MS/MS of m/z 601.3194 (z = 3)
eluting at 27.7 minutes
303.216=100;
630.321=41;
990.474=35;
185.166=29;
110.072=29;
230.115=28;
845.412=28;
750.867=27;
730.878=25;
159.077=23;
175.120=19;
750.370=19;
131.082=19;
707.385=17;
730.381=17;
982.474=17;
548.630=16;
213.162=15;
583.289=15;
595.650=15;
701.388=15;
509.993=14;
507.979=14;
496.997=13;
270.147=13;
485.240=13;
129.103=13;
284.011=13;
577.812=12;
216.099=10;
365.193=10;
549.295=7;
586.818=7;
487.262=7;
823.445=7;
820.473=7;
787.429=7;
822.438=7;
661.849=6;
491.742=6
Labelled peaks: 303.216 = y2 | 630.321 = y5 | 110.072 = H immonium | 230.115 = b3 | 845.412 = y7 | 750.867 = b14^2 iso1 | 730.878 = y12^2 iso1 | 159.077 = b2 | 175.120 = y1 | 750.370 = b14^2 | 131.082 = a2 | 707.385 = b7 | 730.381 = y12^2 | 982.474 = y8 | 548.630 = y14^3 | 577.812 = b11-H2O^2 | 216.099 = int(SQ) | 365.193 = int(LHN) | 586.818 = b11^2 | 820.473 = b8 | 822.438 = y14^2 | 661.849 = y11^2 | 491.742 = y8^2
Peptide candidates:
#1 SAALHNIIHSQPDDKR, probability 99%
Theoretical neutral mass: 1800.9231 Da
Bond coverage: 10 of 15
Protein: Adenomatous polyposis coli protein (APC, P25054)
Location: 384-399
Precursor neutral mass: 1800.936 Da
Order taken from the database: S1-A2, N6-I7, S10-Q11, P12-D14

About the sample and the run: Organism of origin: Homo sapiens. Fragmentation used: HCD.